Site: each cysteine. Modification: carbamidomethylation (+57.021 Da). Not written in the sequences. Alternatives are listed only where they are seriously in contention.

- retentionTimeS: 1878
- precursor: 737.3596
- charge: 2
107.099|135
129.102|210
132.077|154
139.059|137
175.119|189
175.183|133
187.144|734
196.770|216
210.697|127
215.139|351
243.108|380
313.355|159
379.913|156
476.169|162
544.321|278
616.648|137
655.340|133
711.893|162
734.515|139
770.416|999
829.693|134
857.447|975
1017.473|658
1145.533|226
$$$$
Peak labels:
- 175.12: y1+ +R
- 544.32: y4+ +LQQ
- 770.42: y6+ +PE
- 857.45: y7+ +S
- 1017.47: y8+ +C
- 1145.53: y9+ +Q
- 215.14: b2+ +TL
- 187.14: a2+
- 243.11: internal-NQ
Possible identities: {"TLNQCSPELQQR": "99%"}
Bond coverage: 7 of 11
Protein's organism: Dicentrarchus labrax
Measured neutral mass: 1472.705 Da
Order taken from the database: T1-L2, P7-E8, L9-Q11

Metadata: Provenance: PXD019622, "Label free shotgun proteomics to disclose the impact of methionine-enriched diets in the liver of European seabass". Sampled organism(s): Dicentrarchus labrax. Sample details: material: liver; time: 85 days of feeding. The proteins had been digested by trypsin. Which instrument? Q Exactive.